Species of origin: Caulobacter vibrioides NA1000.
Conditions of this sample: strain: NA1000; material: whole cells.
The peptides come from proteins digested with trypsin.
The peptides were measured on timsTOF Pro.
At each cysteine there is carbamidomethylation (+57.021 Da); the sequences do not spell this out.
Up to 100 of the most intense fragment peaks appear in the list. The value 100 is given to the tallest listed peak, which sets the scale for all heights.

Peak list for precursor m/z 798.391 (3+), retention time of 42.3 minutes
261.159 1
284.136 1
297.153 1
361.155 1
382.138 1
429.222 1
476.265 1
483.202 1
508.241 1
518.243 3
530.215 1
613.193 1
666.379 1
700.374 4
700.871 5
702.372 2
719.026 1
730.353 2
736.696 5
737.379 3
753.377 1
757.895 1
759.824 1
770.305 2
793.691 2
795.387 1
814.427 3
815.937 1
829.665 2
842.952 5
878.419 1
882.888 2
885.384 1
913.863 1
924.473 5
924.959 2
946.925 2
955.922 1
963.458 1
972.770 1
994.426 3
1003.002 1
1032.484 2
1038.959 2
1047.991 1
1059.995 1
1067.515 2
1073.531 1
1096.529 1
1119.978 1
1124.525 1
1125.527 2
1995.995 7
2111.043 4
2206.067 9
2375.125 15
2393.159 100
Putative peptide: WPDFYGIDMPEREQLLAANK
Probability correct: 0.90
Alternatives: none close
Chemical formula: C109H161N27O32S
Monoisotopic mass: 2392.1522 Da
Cleavages seen: 8 of 19
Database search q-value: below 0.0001
Species: Caulobacter vibrioides
Precursor neutral mass: 2392.151 Da
Assignments:
m/z 261.159: y_2
m/z 700.374: y_12++
m/z 757.895: y_13++
m/z 814.427: y_14++
m/z 842.952: y_15++
m/z 924.473: y_16++
m/z 284.136: b_2
m/z 994.426: b_8
m/z 882.888: b_14++
m/z 2393.159: prec
m/z 700.871: y_12++ isotope